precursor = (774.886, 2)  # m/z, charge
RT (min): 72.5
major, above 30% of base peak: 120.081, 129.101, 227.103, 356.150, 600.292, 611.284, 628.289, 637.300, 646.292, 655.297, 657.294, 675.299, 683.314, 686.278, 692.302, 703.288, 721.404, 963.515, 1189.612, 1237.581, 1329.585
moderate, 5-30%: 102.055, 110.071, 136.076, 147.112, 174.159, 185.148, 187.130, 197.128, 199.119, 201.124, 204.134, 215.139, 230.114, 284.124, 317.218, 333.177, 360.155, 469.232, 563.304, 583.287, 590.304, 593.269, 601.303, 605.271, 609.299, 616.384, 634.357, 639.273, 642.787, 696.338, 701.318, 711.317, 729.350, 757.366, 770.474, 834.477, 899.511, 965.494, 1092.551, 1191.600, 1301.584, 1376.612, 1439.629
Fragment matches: {"147.112": "y1", "204.134": "y2", "317.218": "y3", "634.357": "y6", "834.477": "y8", "963.515": "y9", "1092.551": "y10", "1189.612": "y11", "360.155": "b3", "129.101": "y1-H2O", "770.474": "y8-CH4SO", "102.055": "imm E", "120.081": "imm F"}
Peptide: [Gln->pyro-Glu]-QFTPEEISGM[Oxidation]ILGK, 0.99
Chemical formula: C69H109N15O23S
Calculated mass: 1547.7541 Da
Intensity explained: 19%
Cleavages seen: 8 of 13
Measured neutral mass: 1547.757 Da
Order taken from the database: Q1-T3, I7-S8, G9-I11

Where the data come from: Digested with trypsin.